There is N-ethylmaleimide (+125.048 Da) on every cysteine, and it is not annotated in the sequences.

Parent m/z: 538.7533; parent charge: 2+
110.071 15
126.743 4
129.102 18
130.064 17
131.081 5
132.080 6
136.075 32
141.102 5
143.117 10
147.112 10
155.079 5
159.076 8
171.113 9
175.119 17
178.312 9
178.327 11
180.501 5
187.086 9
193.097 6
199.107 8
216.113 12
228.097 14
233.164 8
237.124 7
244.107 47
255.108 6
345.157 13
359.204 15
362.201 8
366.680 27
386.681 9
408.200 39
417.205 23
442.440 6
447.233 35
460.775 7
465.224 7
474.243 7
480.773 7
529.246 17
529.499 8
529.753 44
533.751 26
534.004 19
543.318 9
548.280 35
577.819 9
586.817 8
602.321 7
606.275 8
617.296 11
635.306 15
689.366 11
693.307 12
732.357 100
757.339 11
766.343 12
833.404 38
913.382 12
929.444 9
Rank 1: GWTPSAN(deam)GGTK (95%)
PTMs: deamidation on N7
Elemental formula: C46H69N13O17
Precursor mass error: -1.3 ppm
Bonds covered: 6 of 10
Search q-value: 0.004
Observed mass: 1075.492 Da
Residues the ladder does not order: G1-W2, A6-N7, G8-T10
Ion assignments:
129.102 y1-H2O
131.081 internal-SA-CO
147.112 y1
159.076 internal-SA
171.113 internal-TP-CO
199.107 internal-TP
216.113 a2
244.107 b2
345.157 b3
362.201 y4
366.680 y8(2+)
408.200 y9-H2O(2+)
417.205 y9(2+)
529.246 b5
529.753 precursor-H2O(2+)
617.296 y7-H2O
635.306 y7
732.357 y8
833.404 y9
913.382 b10-NH3

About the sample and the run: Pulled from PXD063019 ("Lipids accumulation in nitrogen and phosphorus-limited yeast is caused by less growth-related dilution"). The study covers Yarrowia lipolytica and Rhodotorula toruloides. Experimental condition: strain: IFO0880; material: cells; method: label-free data-dependent acquisition, Orbitrap Fusion Lumos. The proteins had been digested by trypsin. Fragment ions were generated by HCD.